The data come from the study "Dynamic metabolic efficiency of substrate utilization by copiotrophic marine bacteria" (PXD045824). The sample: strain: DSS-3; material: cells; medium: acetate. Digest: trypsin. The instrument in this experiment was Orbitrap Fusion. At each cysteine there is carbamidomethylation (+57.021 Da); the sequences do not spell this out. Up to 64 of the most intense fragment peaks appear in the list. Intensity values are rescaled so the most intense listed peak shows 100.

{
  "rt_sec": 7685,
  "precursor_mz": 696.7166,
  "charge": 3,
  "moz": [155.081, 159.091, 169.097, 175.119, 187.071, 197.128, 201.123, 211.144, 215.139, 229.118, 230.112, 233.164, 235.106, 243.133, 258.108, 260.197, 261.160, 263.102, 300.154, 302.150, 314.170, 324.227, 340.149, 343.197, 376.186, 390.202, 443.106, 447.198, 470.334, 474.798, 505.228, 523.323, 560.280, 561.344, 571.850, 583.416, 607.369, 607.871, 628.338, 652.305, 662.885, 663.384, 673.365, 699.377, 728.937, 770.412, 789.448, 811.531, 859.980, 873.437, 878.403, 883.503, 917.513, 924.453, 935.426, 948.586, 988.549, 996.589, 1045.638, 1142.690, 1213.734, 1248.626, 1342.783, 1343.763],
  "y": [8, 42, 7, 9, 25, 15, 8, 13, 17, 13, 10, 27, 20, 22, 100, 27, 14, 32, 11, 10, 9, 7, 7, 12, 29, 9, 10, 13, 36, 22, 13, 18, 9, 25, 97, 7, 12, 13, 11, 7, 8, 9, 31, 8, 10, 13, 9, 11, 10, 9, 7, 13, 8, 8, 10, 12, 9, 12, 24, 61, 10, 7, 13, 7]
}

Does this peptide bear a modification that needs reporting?
No modification to report.

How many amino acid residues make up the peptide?
19 amino acid residues.

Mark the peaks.
260.197	y2 +LK
470.334	y4 +PL
583.416	y5 +L
811.531	y7 +DL
948.586	y8 +H
474.798	y8++
1045.638	y9 +P
523.323	y9++
1142.690	y10 +P
571.850	y10++
1213.734	y11 +A
607.369	y11++
1342.783	y12 +E
258.108	b3 +AGE
662.885	y12-H2O++
230.112	a3
169.097	AP internal
187.071	GE internal
201.123	ID-CO internal
211.144	LP internal
215.139	EI-CO internal
229.118	ID internal
233.164	FI-CO internal
235.106	DF-CO internal
243.133	EI internal
261.160	FI internal
263.102	DF internal
300.154	GEI internal
314.170	IEA internal
324.227	LLP internal
376.186	IDF internal
390.202	FIE internal
447.198	PPHD internal
505.228	EIDF internal
560.280	PPHDL internal
673.365	PPHDLL internal
607.871	y11++ M+1
663.384	y12-H2O++ M+1

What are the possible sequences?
{"AGEIDFIEAPPHDLLPLLK": "99%"}